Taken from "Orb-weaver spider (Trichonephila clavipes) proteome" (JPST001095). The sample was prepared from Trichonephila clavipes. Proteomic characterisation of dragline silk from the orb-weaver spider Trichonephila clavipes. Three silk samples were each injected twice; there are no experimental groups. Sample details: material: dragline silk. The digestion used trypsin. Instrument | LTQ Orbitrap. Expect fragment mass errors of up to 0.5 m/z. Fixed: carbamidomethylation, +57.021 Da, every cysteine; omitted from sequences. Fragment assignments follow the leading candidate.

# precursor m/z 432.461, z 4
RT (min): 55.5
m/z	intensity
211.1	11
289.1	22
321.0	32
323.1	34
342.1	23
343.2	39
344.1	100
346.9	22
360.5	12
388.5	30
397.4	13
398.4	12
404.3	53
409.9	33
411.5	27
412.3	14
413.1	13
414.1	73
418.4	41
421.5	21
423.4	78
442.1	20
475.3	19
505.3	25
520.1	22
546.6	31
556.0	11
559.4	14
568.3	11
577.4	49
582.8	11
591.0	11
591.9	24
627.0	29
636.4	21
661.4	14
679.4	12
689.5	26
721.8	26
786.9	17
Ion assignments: 289.1 [y3 +GGR], 404.3 [y4 +D], 475.3 [y5 +A], 414.1 [b10^2], 556.0 [b14^2], 627.0 [b16^2 +AA]
Rank 1: GRGPGGESGAAAAAAAADGGR
Certainty: 90%
Formula: C67H111N27O27
Monoisotopic mass: 1725.8143 Da
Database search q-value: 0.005
Measured neutral mass: 1725.815 Da
Stretches of unproven order: G1-A10, G19-R21